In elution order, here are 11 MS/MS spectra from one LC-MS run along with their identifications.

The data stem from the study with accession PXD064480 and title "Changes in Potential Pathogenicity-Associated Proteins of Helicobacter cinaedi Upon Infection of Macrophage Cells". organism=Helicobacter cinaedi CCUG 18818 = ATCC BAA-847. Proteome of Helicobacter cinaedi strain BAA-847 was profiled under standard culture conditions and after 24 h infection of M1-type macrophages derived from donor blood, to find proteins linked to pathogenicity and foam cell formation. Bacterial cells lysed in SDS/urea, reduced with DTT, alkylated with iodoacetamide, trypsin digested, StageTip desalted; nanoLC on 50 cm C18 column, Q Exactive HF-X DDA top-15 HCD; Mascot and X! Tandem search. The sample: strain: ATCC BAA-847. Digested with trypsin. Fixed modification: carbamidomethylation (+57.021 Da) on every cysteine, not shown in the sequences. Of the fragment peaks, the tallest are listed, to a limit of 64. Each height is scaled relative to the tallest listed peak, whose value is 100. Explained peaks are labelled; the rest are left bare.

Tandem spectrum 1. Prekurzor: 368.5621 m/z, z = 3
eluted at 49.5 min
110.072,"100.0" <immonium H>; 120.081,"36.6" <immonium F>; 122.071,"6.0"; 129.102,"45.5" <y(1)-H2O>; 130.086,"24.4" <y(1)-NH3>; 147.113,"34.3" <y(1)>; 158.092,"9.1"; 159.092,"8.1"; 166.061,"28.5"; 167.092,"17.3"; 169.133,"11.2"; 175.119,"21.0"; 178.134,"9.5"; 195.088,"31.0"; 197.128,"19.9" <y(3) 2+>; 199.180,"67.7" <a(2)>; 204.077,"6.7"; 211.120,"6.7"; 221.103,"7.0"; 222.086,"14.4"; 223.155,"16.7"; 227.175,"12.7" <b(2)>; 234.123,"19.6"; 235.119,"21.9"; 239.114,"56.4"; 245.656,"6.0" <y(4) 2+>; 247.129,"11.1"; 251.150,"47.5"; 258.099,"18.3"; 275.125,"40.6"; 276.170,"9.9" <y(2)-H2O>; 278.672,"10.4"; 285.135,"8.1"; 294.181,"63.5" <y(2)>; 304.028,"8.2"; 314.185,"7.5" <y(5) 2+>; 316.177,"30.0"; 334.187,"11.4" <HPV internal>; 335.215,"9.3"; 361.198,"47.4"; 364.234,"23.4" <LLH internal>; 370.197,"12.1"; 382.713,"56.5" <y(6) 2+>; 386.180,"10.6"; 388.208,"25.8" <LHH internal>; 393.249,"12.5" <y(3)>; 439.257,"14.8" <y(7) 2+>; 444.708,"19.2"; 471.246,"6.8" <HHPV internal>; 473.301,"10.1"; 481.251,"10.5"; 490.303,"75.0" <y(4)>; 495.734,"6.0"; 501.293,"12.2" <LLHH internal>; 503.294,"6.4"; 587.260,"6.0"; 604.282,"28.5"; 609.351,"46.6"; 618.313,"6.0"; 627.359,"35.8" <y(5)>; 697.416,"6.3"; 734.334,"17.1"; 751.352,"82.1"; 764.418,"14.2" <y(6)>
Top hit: ILLHHPVFK
Estimated confidence: 99%

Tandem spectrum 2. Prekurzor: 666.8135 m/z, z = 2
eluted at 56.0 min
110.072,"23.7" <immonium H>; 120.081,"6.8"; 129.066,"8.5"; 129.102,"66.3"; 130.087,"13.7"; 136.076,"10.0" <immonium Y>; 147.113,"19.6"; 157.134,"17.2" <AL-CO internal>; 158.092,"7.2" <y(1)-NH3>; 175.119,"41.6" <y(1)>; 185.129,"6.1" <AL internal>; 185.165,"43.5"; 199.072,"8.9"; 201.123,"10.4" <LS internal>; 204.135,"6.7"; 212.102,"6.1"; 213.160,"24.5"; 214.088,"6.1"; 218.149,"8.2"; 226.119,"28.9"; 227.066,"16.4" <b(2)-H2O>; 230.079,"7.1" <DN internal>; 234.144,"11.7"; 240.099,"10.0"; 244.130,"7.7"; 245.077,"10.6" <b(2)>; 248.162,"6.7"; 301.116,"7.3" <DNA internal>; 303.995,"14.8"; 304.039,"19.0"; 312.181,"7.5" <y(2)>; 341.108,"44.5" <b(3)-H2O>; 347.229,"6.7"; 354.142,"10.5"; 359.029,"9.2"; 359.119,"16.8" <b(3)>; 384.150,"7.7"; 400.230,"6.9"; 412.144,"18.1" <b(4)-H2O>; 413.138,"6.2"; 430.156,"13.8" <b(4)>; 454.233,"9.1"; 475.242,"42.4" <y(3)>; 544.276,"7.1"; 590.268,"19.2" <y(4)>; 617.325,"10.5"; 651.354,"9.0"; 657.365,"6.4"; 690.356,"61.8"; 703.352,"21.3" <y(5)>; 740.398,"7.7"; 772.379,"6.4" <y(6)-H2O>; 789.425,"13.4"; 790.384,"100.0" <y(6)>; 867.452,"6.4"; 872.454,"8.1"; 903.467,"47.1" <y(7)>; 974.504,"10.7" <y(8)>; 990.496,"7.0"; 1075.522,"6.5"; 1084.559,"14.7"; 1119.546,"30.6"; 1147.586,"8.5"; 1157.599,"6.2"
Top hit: EDNALSLDYHR
Estimated confidence: 99%

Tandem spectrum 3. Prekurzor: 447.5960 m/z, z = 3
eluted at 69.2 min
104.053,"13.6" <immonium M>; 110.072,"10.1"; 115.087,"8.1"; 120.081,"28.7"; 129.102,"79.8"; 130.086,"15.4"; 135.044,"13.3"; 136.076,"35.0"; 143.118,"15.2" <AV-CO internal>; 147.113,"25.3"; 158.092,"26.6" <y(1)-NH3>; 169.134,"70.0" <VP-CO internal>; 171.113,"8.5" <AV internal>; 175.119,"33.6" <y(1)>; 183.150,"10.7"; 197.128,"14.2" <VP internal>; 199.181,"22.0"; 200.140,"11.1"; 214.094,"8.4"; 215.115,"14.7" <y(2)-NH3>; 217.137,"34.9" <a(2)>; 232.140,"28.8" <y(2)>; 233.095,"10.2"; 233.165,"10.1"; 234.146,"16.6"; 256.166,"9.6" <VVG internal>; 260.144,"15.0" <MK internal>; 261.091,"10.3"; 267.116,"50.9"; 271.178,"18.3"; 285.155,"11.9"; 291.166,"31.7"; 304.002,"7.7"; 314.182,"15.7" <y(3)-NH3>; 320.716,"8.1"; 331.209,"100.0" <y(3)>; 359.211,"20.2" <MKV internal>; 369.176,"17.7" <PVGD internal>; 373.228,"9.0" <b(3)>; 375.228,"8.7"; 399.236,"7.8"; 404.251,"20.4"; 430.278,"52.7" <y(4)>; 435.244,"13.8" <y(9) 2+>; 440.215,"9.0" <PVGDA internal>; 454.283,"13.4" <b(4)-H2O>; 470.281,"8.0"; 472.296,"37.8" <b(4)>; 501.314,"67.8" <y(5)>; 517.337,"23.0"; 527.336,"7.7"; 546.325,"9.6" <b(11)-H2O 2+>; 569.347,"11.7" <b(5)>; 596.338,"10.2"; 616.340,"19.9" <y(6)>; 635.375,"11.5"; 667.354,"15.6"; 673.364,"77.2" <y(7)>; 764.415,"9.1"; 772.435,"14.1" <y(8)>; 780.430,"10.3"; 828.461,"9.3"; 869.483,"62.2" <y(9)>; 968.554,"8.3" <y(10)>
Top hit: LMKVPVGDAVVGR
Estimated confidence: 99%

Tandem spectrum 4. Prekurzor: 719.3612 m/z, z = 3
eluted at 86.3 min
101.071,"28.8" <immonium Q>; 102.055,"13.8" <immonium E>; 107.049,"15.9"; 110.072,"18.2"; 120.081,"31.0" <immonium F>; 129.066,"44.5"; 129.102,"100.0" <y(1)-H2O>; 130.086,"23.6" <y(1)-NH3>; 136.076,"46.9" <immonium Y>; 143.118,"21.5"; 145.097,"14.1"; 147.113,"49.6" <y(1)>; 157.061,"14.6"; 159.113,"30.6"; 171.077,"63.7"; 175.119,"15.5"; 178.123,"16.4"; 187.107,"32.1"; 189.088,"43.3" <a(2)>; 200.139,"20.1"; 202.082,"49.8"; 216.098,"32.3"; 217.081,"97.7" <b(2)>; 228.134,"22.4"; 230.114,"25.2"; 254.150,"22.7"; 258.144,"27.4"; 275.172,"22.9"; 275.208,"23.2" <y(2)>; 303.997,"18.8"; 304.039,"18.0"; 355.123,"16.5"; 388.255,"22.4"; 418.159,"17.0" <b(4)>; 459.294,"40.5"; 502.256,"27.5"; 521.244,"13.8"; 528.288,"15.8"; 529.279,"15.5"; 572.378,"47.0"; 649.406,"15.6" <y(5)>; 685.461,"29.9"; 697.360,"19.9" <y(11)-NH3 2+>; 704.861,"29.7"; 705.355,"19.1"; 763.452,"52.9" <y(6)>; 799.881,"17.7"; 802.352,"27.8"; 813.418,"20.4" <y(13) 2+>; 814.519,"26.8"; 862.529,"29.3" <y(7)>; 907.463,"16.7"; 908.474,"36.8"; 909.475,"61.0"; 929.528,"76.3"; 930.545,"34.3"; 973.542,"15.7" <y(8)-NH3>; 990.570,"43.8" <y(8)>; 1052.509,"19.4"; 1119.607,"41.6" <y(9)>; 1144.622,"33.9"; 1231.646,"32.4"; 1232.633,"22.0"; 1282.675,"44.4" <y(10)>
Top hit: TDSNLNTQYEQVNNFLKK
Estimated confidence: 99%

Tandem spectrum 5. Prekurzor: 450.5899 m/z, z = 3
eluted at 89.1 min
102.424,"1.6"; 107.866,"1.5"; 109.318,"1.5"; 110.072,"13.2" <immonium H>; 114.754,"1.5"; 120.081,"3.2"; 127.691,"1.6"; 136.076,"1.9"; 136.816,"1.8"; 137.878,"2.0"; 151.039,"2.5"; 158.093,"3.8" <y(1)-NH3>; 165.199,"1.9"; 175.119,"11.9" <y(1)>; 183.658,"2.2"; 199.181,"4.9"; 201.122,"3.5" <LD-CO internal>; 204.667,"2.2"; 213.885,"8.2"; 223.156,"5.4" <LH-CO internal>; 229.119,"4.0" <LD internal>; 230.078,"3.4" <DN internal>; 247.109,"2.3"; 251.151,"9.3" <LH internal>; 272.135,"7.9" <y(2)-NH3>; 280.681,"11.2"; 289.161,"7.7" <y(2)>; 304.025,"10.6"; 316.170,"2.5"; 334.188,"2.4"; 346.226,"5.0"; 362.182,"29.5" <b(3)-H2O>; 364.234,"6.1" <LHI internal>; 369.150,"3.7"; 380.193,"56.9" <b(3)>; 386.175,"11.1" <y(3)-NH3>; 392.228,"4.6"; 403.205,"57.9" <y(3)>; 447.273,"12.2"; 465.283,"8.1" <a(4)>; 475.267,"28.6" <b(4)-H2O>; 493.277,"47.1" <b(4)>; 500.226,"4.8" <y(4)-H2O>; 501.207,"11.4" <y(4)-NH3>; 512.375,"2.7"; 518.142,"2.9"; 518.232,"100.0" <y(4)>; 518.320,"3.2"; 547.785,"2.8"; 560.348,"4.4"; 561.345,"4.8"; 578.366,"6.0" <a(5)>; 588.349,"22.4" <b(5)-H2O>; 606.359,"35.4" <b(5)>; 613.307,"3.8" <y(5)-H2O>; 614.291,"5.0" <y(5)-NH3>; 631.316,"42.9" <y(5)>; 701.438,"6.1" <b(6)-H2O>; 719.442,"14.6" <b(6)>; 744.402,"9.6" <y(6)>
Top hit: ELHIILLDNNR
Estimated confidence: 99%

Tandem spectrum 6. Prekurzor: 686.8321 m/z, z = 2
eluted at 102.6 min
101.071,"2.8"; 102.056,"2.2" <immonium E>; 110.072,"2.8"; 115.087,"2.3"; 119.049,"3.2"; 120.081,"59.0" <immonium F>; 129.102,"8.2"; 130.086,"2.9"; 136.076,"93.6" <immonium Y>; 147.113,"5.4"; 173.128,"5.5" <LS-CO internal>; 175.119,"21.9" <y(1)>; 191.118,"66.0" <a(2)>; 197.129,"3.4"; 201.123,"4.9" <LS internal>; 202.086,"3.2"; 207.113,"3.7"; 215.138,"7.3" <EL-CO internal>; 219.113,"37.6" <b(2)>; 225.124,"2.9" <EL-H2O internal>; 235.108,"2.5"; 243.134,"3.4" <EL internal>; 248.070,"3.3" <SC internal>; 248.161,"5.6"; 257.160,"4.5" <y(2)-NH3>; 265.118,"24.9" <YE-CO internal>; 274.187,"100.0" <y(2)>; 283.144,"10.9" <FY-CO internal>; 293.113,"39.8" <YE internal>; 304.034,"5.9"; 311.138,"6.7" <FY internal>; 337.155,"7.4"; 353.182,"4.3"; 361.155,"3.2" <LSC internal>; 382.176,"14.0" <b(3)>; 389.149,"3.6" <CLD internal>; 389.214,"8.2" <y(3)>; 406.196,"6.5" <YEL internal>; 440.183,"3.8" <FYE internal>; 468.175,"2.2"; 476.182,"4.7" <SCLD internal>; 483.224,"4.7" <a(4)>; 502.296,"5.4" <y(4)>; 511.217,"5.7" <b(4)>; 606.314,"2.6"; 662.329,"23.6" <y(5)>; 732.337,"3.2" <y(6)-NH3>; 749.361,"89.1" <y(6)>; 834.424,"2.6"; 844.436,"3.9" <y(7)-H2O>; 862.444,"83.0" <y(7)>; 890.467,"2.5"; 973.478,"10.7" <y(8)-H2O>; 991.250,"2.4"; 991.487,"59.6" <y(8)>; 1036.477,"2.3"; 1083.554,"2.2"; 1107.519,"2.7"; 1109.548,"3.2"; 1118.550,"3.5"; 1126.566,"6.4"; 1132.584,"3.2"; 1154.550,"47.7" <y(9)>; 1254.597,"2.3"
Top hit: AFYELSCLDVR
Estimated confidence: 99%

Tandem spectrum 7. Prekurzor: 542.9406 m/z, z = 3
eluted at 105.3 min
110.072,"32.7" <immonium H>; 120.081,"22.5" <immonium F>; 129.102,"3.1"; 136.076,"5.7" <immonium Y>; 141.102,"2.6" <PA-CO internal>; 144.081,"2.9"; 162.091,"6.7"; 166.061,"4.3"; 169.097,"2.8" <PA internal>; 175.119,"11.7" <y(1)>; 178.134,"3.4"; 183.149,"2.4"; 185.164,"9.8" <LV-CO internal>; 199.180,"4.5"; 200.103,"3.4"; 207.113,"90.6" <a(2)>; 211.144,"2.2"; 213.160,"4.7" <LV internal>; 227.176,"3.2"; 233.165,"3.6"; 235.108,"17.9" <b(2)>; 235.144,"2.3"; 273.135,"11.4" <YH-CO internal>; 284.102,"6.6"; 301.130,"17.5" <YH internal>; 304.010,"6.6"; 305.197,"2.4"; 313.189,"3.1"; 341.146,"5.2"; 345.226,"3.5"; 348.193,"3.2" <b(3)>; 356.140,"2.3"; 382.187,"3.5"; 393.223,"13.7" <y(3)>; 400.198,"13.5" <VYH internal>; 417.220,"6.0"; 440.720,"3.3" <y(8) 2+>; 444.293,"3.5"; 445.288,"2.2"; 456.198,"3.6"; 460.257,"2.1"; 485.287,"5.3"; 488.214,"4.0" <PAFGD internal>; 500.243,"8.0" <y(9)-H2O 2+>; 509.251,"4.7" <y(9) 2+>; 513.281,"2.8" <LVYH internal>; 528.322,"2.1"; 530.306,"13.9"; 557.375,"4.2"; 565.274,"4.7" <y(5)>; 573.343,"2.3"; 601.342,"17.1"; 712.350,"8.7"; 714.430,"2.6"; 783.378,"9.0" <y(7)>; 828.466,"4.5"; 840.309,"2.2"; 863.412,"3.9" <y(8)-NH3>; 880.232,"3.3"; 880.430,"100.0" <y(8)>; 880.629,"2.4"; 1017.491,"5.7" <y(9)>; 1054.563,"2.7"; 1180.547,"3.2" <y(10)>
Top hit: SFLVYHPAFGDFAR
Estimated confidence: 99%
Probably co-isolated: ILAQFPENLALNQR (3+), giving b(2) 227.176, y(3) 417.220, y(4) 530.306, b(5) 573.343, y(5) 601.342, y(6) 714.430, y(7) 828.466, y(9) 1054.563

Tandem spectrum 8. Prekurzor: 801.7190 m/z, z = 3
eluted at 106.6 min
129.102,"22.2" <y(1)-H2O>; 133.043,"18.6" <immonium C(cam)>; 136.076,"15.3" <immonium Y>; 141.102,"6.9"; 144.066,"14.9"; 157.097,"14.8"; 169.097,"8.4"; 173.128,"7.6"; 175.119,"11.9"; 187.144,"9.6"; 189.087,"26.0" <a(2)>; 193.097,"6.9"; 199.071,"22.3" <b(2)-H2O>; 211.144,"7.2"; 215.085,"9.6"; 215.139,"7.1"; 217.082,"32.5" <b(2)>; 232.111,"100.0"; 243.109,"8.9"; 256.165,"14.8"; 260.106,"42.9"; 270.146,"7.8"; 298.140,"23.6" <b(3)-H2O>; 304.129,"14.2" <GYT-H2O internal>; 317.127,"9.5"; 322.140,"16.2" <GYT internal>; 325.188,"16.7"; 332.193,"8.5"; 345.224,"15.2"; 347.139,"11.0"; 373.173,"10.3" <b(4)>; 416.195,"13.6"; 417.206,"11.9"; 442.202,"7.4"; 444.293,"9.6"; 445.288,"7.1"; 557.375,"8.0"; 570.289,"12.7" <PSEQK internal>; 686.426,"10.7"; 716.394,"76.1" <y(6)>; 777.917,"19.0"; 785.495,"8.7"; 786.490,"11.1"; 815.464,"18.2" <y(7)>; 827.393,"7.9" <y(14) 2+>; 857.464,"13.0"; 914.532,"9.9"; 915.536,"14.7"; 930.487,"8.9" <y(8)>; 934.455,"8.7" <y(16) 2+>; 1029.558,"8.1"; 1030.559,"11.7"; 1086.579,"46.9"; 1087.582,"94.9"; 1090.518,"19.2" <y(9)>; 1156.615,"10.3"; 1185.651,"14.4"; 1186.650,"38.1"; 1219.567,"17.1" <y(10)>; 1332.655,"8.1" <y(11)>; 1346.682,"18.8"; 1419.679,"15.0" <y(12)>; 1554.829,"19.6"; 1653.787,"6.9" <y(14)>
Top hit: DTVGYTLSFSLECDVPSEQKK
Estimated confidence: 99%

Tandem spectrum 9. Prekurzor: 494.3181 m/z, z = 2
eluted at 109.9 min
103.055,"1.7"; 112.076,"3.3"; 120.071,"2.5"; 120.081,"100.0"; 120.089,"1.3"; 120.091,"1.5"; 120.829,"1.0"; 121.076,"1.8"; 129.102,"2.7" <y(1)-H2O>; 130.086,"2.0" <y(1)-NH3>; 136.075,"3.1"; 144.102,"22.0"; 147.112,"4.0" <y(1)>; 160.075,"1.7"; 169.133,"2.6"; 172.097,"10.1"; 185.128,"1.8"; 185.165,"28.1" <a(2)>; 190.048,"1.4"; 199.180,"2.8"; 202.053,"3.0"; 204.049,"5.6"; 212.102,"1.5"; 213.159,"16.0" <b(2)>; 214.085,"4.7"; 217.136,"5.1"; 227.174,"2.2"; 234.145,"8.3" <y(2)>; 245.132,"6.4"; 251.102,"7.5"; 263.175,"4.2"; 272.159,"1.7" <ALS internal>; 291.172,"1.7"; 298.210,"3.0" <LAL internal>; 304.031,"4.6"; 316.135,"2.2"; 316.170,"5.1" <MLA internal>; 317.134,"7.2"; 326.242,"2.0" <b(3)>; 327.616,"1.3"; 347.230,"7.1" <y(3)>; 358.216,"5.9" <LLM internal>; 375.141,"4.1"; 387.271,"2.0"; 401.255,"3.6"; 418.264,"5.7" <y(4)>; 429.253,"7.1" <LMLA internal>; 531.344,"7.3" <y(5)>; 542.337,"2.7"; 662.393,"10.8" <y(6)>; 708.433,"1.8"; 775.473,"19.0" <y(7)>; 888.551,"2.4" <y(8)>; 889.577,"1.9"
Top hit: VLLMLALSK
Estimated confidence: 99%

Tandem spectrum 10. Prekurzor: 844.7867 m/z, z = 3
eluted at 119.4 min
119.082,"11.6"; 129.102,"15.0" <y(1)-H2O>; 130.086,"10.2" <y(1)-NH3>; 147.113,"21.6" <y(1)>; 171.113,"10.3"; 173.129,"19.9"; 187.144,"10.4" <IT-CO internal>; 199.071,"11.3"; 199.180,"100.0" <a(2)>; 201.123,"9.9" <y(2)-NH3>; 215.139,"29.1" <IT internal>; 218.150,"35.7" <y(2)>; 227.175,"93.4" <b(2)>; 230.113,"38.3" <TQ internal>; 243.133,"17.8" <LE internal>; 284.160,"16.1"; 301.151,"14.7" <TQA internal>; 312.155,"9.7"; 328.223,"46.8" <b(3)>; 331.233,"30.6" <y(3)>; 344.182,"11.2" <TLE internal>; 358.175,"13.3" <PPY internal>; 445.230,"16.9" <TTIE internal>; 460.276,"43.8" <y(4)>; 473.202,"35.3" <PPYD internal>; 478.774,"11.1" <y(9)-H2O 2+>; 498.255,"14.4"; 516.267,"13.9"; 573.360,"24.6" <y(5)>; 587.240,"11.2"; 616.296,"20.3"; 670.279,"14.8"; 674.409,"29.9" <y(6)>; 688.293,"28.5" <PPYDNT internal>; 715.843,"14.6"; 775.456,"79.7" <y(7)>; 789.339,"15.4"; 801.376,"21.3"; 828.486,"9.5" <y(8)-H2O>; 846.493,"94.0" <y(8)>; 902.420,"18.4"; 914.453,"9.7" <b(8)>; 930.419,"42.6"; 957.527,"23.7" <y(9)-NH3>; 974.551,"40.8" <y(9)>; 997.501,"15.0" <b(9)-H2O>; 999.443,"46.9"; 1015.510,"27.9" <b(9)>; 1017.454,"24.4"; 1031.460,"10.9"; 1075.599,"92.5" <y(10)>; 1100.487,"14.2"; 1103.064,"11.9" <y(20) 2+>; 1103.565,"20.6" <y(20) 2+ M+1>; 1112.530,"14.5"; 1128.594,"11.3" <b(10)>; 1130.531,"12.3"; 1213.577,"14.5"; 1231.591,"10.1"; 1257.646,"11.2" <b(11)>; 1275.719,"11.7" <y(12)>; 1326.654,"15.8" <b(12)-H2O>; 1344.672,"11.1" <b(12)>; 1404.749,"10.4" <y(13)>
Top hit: LITPPYDNTLESITQATTIEIAK
Estimated confidence: 99%

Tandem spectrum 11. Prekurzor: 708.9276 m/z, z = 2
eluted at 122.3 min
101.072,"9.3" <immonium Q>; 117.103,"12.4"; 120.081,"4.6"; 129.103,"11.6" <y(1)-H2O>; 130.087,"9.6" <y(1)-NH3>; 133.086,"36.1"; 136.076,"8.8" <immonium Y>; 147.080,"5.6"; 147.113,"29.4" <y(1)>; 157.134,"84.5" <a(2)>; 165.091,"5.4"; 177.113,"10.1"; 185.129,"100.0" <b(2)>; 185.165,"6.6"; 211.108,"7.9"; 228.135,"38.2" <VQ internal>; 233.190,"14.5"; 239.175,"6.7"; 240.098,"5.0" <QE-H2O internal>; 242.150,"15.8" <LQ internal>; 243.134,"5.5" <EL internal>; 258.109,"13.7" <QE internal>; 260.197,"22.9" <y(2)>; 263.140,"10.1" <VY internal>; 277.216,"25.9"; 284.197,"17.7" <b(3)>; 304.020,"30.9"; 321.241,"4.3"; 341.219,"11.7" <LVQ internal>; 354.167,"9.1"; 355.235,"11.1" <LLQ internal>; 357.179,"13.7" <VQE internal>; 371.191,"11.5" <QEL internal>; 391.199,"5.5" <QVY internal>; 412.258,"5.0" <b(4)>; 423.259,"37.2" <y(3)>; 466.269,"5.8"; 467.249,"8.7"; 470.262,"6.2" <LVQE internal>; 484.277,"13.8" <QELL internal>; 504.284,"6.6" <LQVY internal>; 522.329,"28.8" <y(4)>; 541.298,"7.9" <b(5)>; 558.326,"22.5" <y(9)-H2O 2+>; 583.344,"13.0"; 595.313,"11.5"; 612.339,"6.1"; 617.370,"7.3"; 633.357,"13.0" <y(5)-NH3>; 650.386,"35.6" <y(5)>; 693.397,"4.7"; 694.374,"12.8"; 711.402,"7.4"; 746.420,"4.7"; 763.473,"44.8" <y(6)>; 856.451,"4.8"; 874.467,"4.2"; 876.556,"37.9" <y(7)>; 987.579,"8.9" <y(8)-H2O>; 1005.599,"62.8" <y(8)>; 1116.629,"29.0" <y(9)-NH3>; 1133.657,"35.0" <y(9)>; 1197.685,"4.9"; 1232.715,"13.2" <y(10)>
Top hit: ALVQELLQVYLK
Estimated confidence: 99%